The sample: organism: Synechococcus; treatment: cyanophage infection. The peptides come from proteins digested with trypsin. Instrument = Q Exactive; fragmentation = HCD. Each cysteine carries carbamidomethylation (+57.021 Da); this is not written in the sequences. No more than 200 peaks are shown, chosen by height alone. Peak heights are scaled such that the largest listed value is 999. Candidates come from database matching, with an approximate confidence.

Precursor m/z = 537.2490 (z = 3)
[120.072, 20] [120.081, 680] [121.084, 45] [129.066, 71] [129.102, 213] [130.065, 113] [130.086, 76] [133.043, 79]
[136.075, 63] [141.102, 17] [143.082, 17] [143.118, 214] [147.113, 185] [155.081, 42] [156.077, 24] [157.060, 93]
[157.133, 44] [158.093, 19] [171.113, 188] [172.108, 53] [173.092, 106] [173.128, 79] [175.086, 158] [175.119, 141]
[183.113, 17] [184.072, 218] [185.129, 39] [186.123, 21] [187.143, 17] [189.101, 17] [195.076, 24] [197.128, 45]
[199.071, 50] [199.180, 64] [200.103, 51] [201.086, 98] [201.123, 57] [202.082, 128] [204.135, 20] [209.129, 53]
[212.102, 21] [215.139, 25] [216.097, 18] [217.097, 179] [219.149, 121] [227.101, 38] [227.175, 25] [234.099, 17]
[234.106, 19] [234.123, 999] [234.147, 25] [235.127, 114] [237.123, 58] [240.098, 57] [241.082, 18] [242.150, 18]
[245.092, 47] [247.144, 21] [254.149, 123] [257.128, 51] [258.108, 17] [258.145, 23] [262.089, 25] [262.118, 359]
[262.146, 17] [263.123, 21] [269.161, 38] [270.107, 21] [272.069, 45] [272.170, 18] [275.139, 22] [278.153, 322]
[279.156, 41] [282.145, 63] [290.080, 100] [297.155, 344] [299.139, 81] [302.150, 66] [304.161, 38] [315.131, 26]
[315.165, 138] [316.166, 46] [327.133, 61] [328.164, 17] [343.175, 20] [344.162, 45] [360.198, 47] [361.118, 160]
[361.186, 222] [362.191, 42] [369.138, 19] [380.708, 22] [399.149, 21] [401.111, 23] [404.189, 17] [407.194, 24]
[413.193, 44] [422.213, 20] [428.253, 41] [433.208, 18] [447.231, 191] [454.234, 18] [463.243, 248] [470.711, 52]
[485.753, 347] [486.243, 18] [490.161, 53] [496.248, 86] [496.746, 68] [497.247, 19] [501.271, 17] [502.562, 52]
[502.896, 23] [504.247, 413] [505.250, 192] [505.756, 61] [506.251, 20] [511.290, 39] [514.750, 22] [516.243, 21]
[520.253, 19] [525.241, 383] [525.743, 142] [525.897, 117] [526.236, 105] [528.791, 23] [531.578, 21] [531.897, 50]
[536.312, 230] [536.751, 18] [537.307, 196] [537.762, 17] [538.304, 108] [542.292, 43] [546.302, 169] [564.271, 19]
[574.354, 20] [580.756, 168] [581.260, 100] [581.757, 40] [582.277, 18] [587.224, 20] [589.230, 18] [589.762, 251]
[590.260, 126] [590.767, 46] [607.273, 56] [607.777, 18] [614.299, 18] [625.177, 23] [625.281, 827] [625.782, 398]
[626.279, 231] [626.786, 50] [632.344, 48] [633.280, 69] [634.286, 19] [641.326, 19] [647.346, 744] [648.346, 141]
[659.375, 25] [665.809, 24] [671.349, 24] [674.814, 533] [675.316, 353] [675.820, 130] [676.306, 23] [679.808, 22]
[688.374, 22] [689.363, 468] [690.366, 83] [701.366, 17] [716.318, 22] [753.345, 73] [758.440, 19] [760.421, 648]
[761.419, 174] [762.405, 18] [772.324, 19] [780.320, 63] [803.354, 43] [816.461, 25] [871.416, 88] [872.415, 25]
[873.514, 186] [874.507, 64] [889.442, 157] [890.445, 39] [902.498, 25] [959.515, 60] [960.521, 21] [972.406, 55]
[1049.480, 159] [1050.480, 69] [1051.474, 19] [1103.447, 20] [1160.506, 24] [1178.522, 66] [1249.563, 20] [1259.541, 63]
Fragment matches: 120.081 -> imm. F, 121.084 -> imm. F+i, 129.066 -> int. AG, 129.102 -> y1-H2O, 130.086 -> y1-NH3, 133.043 -> imm. C(cam), 143.118 -> int. VA-CO, 147.113 -> y1, 171.113 -> int. VA, 173.092 -> int. AE-CO, 186.123 -> int. GK, 201.086 -> int. AE, 219.149 -> int. FV-CO, 227.101 -> int. PE, 234.123 -> a2, 235.127 -> a2+i, 240.098 -> int. EAG-H2O, 245.092 -> b2-NH3, 247.144 -> int. FV, 258.108 -> int. EAG, 262.118 -> b2, 263.123 -> b2+i, 272.069 -> int. EC-H2O, 278.153 -> y2, 279.156 -> y2+i, 290.080 -> int. EC, 343.175 -> b3-H2O, 344.162 -> b3-NH3, 361.118 -> int. AEC, 361.186 -> b3, 362.191 -> b3+i, 380.708 -> y7²⁺, 407.194 -> y3, 486.243 -> y4-H2O, 490.161 -> int. AECE, 504.247 -> y4, 505.250 -> y4+i, 506.251 -> y4+2i, 525.241 -> y9²⁺, 525.743 -> y9²⁺+i, 531.578 -> precursor-NH3³⁺, 580.756 -> y10-H2O²⁺, 581.260 -> y10-H2O²⁺+i, 581.757 -> y10-H2O²⁺+2i, 589.762 -> y10²⁺, 590.260 -> y10²⁺+i, 590.767 -> y10²⁺+2i, 625.281 -> y11²⁺, 625.782 -> y11²⁺+i, 626.279 -> y11²⁺+2i, 626.786 -> y11²⁺+3i, 632.344 -> y5, 665.809 -> y12-H2O²⁺, 671.349 -> y6-H2O, 674.814 -> y12²⁺, 675.316 -> y12²⁺+i, 675.820 -> y12²⁺+2i, 689.363 -> y6, 690.366 -> y6+i, 889.442 -> y8, 890.445 -> y8+i, 1049.480 -> y9, 1050.480 -> y9+i, 1160.506 -> y10-H2O, 1178.522 -> y10, 1249.563 -> y11
Possible identities:
* NFVAECEAGKPEMK	near certain
Calculated mass: 1608.7276 Da
Explained intensity: 54%
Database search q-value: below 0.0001
Observed mass: 1608.725 Da
Order not fixed by the main ion series: N1-F2